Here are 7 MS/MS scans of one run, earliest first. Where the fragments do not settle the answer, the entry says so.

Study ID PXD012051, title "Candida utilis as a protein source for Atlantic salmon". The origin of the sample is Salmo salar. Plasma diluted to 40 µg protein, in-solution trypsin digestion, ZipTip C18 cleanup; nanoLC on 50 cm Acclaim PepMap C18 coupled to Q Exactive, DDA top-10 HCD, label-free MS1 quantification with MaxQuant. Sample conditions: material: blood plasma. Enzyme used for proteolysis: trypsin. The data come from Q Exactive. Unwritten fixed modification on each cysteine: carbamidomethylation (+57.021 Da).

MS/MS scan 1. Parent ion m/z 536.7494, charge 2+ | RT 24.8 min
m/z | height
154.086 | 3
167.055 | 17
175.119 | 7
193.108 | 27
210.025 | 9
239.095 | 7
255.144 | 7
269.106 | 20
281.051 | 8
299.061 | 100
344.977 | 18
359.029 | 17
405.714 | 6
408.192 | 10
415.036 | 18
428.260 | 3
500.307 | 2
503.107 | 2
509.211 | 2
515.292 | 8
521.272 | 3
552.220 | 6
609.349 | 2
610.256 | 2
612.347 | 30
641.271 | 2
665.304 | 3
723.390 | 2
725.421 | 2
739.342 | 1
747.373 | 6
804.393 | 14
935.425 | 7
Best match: HMGPELCTK
Conf.: very high
Modifications: only the fixed ones | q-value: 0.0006
Fragment matches: 269.106: b2, 408.192: y3, 521.272: y4, 552.220: b5, 665.304: b6, 747.373: y6, 804.393: y7, 935.425: y8

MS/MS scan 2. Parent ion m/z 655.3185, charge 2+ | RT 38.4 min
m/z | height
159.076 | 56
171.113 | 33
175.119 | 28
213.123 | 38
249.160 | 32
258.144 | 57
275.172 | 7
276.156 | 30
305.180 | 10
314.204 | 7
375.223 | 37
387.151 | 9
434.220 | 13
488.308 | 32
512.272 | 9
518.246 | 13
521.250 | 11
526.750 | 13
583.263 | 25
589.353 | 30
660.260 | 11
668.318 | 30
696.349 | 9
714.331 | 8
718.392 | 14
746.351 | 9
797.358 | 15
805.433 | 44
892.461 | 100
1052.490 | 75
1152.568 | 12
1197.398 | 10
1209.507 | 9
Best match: SAVCSSETLVEK
Conf.: very high
Modifications: only the fixed ones | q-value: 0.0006
Fragment matches: 159.076: b2, 171.113: internal AV, 258.144: b3, 276.156: y2, 375.223: y3, 488.308: y4, 526.750: y9++, 589.353: y5, 718.392: y6, 805.433: y7, 892.461: y8, 1052.490: y9

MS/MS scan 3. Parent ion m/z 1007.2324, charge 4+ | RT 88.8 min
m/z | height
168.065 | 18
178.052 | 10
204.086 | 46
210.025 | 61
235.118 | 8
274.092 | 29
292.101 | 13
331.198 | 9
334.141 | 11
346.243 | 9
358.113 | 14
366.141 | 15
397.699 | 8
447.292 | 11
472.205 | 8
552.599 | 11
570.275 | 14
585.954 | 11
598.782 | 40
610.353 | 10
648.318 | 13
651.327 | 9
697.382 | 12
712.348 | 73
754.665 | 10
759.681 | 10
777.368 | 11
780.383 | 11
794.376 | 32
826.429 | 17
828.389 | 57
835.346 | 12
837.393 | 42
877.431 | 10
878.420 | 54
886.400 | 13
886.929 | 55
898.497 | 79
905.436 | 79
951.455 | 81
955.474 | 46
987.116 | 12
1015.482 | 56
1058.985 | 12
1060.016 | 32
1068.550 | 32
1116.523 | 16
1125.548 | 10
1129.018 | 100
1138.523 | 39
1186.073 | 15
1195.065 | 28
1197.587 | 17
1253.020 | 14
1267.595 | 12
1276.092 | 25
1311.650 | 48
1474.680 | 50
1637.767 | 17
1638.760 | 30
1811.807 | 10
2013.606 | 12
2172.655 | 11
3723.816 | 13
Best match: ASRPFSMQPHGVQYSVEQSGTLYYNELEESYTAKK as its M+1 isotope
Conf.: very high
Modifications: none | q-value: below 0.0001 | Protein match: ferroxidase (cp, A0A1S3KL83)
Fragment matches: 235.118: internal PH, 346.243: y3, 447.292: y4, 570.275: b10++, 598.782: b11++, 610.353: y5, 648.318: b12++, 697.382: y6, 712.348: b13++, 777.368: b7, 826.429: y7, 828.389: b15-H2O++, 837.393: b15++, 877.431: a8, 878.420: b16-NH3++, 886.929: b16++, 905.436: b8, 951.455: b17++, 955.474: y8, 1015.482: b18++, 1058.985: b19++, 1068.550: y9, 1129.018: b21-H2O++, 1186.073: b22-NH3++, 1197.587: y10, 1267.595: b23-NH3++, 1276.092: b23++, 1311.650: y11, 1474.680: y12, 1637.767: y13, 1638.760: y13 M+1

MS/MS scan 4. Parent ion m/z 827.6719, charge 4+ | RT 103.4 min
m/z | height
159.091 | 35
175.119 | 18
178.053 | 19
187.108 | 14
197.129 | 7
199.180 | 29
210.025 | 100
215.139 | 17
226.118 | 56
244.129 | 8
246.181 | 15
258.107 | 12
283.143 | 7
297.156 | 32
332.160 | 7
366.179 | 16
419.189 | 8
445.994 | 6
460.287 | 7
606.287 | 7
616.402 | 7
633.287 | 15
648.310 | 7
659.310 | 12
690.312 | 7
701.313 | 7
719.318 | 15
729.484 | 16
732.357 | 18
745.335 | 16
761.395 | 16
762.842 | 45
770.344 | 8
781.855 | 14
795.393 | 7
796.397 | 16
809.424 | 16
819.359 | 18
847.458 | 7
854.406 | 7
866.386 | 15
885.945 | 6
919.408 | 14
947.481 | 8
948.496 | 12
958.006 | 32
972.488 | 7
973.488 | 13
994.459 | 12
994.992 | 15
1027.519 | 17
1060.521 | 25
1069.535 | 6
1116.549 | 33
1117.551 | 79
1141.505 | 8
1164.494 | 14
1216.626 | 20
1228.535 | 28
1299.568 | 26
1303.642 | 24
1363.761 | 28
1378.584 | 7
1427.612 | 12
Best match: ILTFKNDDGSYGAWTHHPTSYWLTGLVVK as its M+1 isotope
Conf.: low
Fragment matches: 159.091: imm. W, 199.180: a2, 246.181: y2, 616.402: y6, 729.484: y7, 947.481: b8, 1363.761: y12

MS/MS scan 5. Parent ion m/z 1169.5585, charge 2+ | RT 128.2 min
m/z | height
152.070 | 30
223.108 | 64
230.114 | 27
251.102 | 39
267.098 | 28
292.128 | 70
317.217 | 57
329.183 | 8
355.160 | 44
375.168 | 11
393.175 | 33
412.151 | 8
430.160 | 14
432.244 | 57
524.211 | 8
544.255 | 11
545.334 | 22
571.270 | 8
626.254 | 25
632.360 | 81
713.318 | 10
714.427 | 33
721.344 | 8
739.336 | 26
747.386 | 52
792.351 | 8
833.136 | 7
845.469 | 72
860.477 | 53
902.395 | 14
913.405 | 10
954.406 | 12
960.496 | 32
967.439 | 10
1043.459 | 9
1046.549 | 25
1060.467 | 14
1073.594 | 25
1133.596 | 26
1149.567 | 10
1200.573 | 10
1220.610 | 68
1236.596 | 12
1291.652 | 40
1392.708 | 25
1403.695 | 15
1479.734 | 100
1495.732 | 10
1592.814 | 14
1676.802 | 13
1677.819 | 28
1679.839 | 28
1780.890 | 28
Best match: unassigned

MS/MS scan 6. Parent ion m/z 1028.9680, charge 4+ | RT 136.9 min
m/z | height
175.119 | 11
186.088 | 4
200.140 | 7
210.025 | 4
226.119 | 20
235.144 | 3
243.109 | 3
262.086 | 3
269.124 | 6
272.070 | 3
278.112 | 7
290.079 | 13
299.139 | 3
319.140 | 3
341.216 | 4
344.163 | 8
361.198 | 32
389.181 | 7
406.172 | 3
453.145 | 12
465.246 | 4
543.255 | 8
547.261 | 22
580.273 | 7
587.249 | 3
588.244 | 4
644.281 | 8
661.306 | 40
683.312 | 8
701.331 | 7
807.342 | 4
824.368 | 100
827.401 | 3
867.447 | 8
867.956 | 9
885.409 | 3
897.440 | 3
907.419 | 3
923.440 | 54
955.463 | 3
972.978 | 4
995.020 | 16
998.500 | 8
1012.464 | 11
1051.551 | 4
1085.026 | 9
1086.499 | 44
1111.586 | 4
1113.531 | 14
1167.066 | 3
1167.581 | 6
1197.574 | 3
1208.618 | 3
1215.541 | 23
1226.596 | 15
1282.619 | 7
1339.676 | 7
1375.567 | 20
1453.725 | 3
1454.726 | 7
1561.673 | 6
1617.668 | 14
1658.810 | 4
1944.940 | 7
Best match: GTQGFN(deam)ILTGEFVDHVLDPQYYGGQCEYVYNGEWR
Conf.: low
Other contenders: GTQGFNILTGEFVDHVLDPQYYGGQCEYVYNGEWR as its M+1 isotope, very low
Either deamidation, or the instrument picked a heavier isotope.
Fragment matches, taking the likeliest candidate: 175.119: y1, 186.088: internal QG, 226.119: internal PQ, 243.109: internal GGQ, 262.086: internal CE-CO, 269.124: b3-H2O, 272.070: internal CE-H2O, 278.112: internal YN, 290.079: internal CE, 344.163: b4, 361.198: y2, 389.181: internal PQY, 406.172: internal YGGQ, 453.145: internal CEY, 465.246: internal DHVL, 547.261: y4, 588.244: b6-H2O, 644.281: y5-NH3, 661.306: y5, 701.331: b7-H2O, 807.342: y6-NH3, 824.368: y6, 923.440: y7, 972.978: b18++, 1086.499: y8, 1167.066: b21++, 1215.541: y9, 1375.567: y10, 1617.668: y13, 1944.940: b18

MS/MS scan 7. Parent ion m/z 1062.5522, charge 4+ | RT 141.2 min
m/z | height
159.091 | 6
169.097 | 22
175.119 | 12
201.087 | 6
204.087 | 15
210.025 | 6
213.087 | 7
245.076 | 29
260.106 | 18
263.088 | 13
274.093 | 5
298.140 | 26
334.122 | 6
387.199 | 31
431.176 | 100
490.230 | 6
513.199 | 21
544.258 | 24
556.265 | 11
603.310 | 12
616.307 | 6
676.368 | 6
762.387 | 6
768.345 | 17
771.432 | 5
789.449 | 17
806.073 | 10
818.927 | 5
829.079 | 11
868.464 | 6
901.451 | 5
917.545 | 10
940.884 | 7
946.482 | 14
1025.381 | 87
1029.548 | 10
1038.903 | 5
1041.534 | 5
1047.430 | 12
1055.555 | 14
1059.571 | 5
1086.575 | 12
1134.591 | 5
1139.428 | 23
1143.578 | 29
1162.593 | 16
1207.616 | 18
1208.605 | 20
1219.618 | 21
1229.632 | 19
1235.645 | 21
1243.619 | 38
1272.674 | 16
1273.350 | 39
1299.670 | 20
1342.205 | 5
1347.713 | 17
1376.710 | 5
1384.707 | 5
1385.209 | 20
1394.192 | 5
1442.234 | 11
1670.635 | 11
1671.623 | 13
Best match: MAGLGLYGHYVRPHVGTYLDEAITSIK(carb)VYLDKVLPAED
Conf.: very low
Other contenders: MAGLGLYGHYVRPHVGTYLDEAITSIKVYLDK(carb)VLPAED, very low
Too few site-determining ions to place the modification firmly.
Fragment matches, taking the likeliest candidate: 245.076: y2-H2O, 260.106: b3, 263.088: y2, 298.140: internal PAE, 334.122: y3, 431.176: y4, 544.258: y5, 771.432: y7, 901.451: b25+++, 1162.593: b11, 1219.618: y21++, 1235.645: y32+++, 1273.350: y33+++, 1299.670: b24-NH3++